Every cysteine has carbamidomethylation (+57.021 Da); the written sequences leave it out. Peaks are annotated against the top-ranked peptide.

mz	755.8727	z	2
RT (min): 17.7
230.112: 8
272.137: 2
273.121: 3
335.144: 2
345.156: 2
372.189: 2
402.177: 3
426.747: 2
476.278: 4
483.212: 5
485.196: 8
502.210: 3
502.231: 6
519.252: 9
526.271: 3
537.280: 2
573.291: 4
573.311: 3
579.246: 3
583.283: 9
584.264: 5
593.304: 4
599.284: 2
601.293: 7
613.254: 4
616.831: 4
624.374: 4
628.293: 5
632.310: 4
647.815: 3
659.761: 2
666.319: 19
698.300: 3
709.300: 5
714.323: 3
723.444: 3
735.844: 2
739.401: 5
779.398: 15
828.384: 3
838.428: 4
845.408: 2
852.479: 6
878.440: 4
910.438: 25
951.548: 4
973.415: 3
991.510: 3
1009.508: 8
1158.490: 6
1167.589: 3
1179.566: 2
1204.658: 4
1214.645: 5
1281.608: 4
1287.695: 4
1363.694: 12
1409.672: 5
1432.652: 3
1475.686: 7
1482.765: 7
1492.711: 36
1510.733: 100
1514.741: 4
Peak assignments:
519.252 → y5
666.319 → y6
779.398 → y7
910.438 → y8
1009.508 → y9
1167.589 → y11
1281.608 → y12
1409.672 → y13
230.112 → b2
502.231 → b5
601.293 → b6
845.408 → b8
991.510 → y9-H2O
632.310 → y12-H2O^2+
485.196 → b5-NH3
583.283 → b6-H2O
584.264 → b6-NH3
714.323 → b7-H2O
828.384 → b8-NH3
1510.733 → prec
372.189 → internal NGTV
Top candidate: TQNGTVMIFDTAGR
Reliability: fairly confident, 90%
Other possibilities: none
PTMs: none
Elemental formula: C63H103N19O22S
Theoretical neutral mass: 1509.7246 Da
Precursor error: +4.1 ppm
Explained intensity: 55%
Backbone bonds with an ion: 8 of 13
From protein: Signal recognition particle protein (ffh, B2UPS9)
Organism: Akkermansia muciniphila
Precursor neutral mass: 1509.731 Da

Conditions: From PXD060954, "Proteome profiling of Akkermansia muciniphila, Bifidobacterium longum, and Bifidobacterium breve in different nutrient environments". Material from Akkermansia muciniphila ATCC BAA-835 was analysed. Conditions of this sample: strain: ATCC BAA-835; treatment: monoculture; medium: BHI base medium; material: cell pellet; time: 24 h. For digestion, trypsin was used. Which instrument? timsTOF Pro.